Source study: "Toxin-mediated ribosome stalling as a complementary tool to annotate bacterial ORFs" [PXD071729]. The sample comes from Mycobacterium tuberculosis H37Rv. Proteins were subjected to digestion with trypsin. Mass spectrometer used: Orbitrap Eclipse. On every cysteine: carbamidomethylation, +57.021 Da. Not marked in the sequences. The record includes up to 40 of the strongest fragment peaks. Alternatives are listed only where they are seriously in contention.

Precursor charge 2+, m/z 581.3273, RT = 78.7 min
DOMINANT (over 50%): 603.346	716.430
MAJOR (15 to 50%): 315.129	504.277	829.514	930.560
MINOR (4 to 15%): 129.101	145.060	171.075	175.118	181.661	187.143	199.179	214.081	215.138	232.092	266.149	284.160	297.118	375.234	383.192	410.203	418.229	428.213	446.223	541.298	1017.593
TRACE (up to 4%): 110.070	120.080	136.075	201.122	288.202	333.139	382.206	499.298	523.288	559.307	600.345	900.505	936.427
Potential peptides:
1) SGSTLLVESLR - 0.99
Mods: none
Chemical formula: C49H88N14O18
Theoretical neutral mass: 1160.6401 Da
Precursor mass error: -0.0 ppm
Intensity explained: 81%
Backbone bonds with an ion: 9 of 10
Species: Mycobacterium tuberculosis
Measured neutral mass: 1160.640 Da
Order taken from the database: S1-G2
Annotation:
- b2, 145.060
- y1, 175.118
- int(TL-28), 187.143
- int(SL), 201.122
- b3-18, 214.081
- int(TL), 215.138
- b3, 232.092
- y2, 288.202
- b4-18, 315.129
- b4, 333.139
- y3, 375.234
- a5, 418.229
- b5-18, 428.213
- b5, 446.223
- y4, 504.277
- b6-18, 541.298
- b6, 559.307
- y5, 603.346
- y6, 716.430
- y7, 829.514
- y8, 930.560
- y9, 1017.593